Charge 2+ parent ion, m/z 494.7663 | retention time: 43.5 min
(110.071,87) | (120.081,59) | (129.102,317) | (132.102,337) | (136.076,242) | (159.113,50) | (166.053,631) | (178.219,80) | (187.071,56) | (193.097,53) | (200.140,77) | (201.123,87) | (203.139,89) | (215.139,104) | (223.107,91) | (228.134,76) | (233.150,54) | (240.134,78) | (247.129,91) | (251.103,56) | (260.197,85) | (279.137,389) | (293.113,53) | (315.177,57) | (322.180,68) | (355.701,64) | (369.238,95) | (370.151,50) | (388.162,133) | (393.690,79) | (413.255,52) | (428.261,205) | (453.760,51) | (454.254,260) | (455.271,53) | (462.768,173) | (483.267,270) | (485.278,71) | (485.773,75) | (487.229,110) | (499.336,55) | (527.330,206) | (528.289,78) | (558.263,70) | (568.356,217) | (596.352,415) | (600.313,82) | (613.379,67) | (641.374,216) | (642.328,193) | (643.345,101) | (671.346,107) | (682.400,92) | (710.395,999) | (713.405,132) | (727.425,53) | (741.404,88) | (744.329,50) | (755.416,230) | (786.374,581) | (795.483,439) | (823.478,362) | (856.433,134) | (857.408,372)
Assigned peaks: y1 = 166.05 | y2 = 279.14 | b3 = 315.18 | b5 = 483.27 | b6 = 596.35 | b7 = 710.40 | b7 2+ = 355.70 | b8 = 823.48 | y2-CH4SO = 215.14 | a5 = 455.27 | a6 = 568.36 | a7 = 682.40 | a8 = 795.48 | parent-CH4SO 2+ = 462.77
Leading candidate: ARSPAINLM(ox) 0.99
Elemental formula: C41H73N13O13S | Calculated monoisotopic mass: 987.5172 Da | Error: +0.9 ppm | Explained intensity: 41% | Bond coverage: 5 of 8 | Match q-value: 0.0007 | Taxon: Homo sapiens

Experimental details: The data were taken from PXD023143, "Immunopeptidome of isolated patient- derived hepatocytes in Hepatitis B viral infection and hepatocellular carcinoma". The sample derives from Homo sapiens. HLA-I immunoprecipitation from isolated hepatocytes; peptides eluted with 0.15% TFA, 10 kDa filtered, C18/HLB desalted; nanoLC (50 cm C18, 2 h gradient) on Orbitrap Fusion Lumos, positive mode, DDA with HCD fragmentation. Conditions of this sample: extract: HLA-I bound peptides (immunoprecipitation). Digestion protocol: none (no protease). The fragmentation method was HCD, and the measurements were made on Orbitrap Fusion Lumos.